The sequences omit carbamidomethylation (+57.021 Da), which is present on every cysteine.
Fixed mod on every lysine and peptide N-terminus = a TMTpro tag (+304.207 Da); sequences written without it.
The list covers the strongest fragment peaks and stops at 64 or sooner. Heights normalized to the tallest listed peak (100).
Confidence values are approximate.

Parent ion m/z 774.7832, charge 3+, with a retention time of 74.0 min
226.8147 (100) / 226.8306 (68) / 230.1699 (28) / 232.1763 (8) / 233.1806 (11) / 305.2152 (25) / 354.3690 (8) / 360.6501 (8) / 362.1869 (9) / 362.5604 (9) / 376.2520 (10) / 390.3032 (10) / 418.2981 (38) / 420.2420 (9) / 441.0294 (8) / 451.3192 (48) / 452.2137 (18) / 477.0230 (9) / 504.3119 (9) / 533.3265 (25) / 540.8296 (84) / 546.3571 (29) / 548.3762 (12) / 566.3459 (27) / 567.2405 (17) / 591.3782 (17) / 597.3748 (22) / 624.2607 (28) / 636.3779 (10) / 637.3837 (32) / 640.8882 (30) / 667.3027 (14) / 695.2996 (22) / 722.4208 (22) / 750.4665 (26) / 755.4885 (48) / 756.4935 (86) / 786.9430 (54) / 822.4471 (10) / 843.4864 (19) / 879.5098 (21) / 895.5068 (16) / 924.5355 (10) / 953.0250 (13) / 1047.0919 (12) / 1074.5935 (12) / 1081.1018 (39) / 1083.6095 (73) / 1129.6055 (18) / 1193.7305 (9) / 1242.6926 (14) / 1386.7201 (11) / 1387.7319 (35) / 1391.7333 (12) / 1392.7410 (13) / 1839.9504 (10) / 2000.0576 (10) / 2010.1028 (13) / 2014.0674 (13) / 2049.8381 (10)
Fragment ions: {"y1": 451.3192, "y2": 566.3459, "y3": 637.3837, "y4": 750.4665, "y5": 879.5098, "y7": 1129.6055, "y8": 1242.6926, "y10 2+": 895.5068, "y11 2+": 953.0250, "b1": 418.2981, "b2": 533.3265, "b4 2+": 540.8296, "b5": 1193.7305, "b5 2+": 597.3748, "b6 2+": 640.8882, "b7 2+": 722.4208, "b8 2+": 786.9430, "b9 2+": 843.4864, "a1": 390.3032, "tag ion": 305.2152}
Call: LDKDISYELAS(fo)K
Certainty: high, 90%
Modified residues: formylation on S11; Chemical formula: C86[13C]21H175N17[15N]6O32; Calculated monoisotopic mass: 2321.3300 Da; Observed mass: 2321.328 Da; Residues whose order the peaks leave open: K3-D4

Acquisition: Protease used: trypsin. Run on Orbitrap Fusion Lumos.